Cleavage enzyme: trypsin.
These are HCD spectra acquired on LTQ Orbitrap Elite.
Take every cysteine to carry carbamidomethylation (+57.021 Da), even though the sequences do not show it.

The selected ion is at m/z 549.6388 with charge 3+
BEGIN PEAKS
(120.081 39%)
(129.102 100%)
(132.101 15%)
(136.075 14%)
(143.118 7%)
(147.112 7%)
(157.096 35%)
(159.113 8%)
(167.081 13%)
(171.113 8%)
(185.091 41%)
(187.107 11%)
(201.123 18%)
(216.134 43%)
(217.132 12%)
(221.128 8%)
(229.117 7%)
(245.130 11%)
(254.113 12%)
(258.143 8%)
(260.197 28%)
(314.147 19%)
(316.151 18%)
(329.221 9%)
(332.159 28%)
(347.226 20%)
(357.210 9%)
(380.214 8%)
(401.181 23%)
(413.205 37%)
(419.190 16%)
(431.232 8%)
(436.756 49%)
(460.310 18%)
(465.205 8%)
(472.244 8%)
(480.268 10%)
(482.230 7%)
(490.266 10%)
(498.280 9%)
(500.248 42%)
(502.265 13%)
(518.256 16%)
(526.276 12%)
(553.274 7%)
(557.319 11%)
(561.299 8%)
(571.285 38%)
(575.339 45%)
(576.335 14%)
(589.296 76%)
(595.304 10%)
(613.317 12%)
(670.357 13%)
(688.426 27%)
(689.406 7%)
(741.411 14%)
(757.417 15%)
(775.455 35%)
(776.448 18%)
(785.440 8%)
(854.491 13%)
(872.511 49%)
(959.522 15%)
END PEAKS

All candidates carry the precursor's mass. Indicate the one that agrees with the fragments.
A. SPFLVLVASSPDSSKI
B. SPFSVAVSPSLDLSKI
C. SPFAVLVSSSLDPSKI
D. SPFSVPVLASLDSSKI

SPFSVAVSPSLDLSKI, listed as B.

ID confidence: 99%
Fragment assignments:
* 120.081 = imm F
* 132.101 = y1
* 143.118 = internal VA-CO
* 157.096 = a2
* 159.113 = internal SV-CO
* 167.081 = b2-H2O
* 171.113 = internal VA
* 185.091 = b2
* 187.107 = internal SV
* 201.123 = internal SL
* 216.134 = internal SK
* 217.132 = internal PF-CO
* 229.117 = internal LD
* 245.130 = internal PF
* 258.143 = internal SVA
* 260.197 = y2
* 314.147 = b3-H2O
* 316.151 = internal SLD
* 329.221 = y3-H2O
* 332.159 = b3
* 347.226 = y3
* 357.210 = internal SVAV
* 401.181 = b4-H2O
* 419.190 = b4
* 436.756 = y8++
* 460.310 = y4
* 480.268 = y9++
* 490.266 = a5
* 500.248 = b5-H2O
* 502.265 = internal PFSVA
* 518.256 = b5
* 557.319 = y5-H2O
* 561.299 = a6
* 571.285 = b6-H2O
* 575.339 = y5
* 589.296 = b6
* 613.317 = internal PSLDLS
* 670.357 = b7-H2O
* 688.426 = y6
* 775.455 = y7
* 854.491 = y8-H2O
* 872.511 = y8
* 959.522 = y9